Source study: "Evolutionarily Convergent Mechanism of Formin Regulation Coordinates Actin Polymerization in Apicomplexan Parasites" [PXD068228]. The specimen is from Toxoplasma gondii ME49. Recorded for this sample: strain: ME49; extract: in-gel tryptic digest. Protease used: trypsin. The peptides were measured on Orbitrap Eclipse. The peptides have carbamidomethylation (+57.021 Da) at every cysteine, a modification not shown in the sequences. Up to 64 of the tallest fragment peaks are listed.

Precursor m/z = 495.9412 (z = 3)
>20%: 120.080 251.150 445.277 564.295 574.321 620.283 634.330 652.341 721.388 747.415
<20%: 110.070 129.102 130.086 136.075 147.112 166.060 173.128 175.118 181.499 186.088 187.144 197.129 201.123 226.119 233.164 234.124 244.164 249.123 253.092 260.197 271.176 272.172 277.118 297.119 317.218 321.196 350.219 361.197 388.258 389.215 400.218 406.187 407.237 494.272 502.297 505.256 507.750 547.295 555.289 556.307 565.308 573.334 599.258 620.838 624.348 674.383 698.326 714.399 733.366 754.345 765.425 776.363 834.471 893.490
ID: LHVGSASLFEGAGLK (high)
Mods: none
Explained intensity: 66%
Bonds covered: 13 of 14
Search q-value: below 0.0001
Observed mass: 1484.802 Da
Explained peaks: 110.07 [H immonium], 120.08 [F immonium], 129.10 [y1-H2O], 130.09 [y1-NH3], 147.11 [y1], 173.13 [internal SL-CO], 186.09 [internal GAG], 201.12 [internal SL], 249.12 [internal FE-CO], 251.15 [b2], 260.20 [y2], 277.12 [internal FE], 317.22 [y3], 350.22 [b3], 361.20 [y7^2], 388.26 [y4], 407.24 [b4], 445.28 [y5], 494.27 [b5], 547.30 [b6-H2O], 556.31 [y6-H2O], 565.31 [b6], 574.32 [y6], 624.35 [a7], 634.33 [b7-H2O], 652.34 [b7], 721.39 [y7], 747.42 [b8-H2O], 765.43 [b8], 834.47 [y8]
Likely co-fragmented peptide: DHFQAVITAIGQGK (3+, m/z 495.60): 253.09 [b2], 389.22 [y4], 502.30 [y5], 573.33 [y6], 599.26 [b5], 674.38 [y7], 698.33 [b6]